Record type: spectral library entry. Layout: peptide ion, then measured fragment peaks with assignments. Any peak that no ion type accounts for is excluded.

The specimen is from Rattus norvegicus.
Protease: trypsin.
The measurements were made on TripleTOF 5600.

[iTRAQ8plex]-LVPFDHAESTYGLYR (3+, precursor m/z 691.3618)
110.0730|100 [imm. H]
136.0773|26 [imm. Y]
321.1544|26 [y2-NH3]
360.1538|43 [internal-PFD]
390.3017|39 [a1]
507.2826|15 [b6++]
508.2869|26 [y4]
517.3700|39 [b2]
761.4877|15 [b4]
778.3560|11 [y13++]
859.4469|25 [y7]
876.5032|18 [b5]
988.4771|32 [y8]
1059.4963|22 [y9]
1196.5479|22 [y10]
Assignment confidence: 99%

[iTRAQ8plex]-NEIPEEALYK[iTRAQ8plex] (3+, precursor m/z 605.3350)
102.0549|5 [imm. E]
136.0748|11 [imm. Y]
199.1054|16 [internal-PE-CO]
227.1022|33 [internal-PE]
259.0915|5 [internal-EE]
305.2072|5 [cleaved tag]
312.1166|3 [internal-EEA-H2O]
330.1253|3 [internal-EEA]
356.1446|36 [internal-PEE]
391.2603|3 [a1]
419.2496|43 [b1]
427.1816|10 [internal-PEEA]
451.3108|42 [y1]
520.2888|15 [y6-NH3++]
520.3065|10 [a2]
530.2869|3 [b2-H2O]
540.2616|3 [internal-PEEAL]
548.2924|100 [b2]
614.3725|48 [y2]
633.3812|13 [a3]
644.3528|3 [b3-NH3]
661.3770|80 [b3]
727.4791|4 [y3]
798.4803|4 [y4]
887.4616|9 [b5]
1016.5216|2 [b6]
1087.5671|6 [b7]
1153.6447|2 [y7]
1200.6298|3 [b8]
Assignment confidence: 99%